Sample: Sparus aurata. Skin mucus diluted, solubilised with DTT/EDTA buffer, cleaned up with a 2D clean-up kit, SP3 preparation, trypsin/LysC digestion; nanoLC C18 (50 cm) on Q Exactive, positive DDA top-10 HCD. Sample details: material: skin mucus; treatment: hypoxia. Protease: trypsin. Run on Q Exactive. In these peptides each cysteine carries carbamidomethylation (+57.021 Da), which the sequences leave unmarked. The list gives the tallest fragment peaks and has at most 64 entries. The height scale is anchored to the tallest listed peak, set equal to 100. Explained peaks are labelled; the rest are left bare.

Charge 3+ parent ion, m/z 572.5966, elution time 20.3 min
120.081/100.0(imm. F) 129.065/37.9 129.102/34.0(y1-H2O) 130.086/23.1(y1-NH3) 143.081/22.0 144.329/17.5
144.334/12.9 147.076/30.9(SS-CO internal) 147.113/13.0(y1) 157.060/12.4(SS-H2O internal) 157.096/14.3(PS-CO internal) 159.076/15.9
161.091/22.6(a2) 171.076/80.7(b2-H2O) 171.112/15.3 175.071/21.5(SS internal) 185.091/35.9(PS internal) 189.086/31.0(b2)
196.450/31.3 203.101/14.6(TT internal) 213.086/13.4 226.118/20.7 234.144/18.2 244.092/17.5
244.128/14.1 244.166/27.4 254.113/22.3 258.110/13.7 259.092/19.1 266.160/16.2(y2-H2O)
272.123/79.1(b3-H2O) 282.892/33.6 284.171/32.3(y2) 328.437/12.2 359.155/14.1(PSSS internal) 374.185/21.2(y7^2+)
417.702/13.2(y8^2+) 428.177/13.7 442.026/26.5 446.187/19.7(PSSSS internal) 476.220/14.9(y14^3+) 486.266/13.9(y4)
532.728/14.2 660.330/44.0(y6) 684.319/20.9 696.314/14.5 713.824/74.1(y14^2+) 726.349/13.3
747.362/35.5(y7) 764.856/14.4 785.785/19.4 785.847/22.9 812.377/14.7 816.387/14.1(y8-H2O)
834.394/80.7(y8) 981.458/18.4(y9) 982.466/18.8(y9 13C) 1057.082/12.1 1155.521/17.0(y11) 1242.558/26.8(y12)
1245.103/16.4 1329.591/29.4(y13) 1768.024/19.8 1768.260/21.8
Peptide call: STTPSSSSFSSSSTTHK (confidence 0.99)
Elemental formula: C69H110N20O31
Calculated monoisotopic mass: 1714.7646 Da
Error: +2.0 ppm
Matched intensity: 63%
Cleavages seen: 12 of 16
Taxon: Sparus aurata
Neutral mass: 1714.768 Da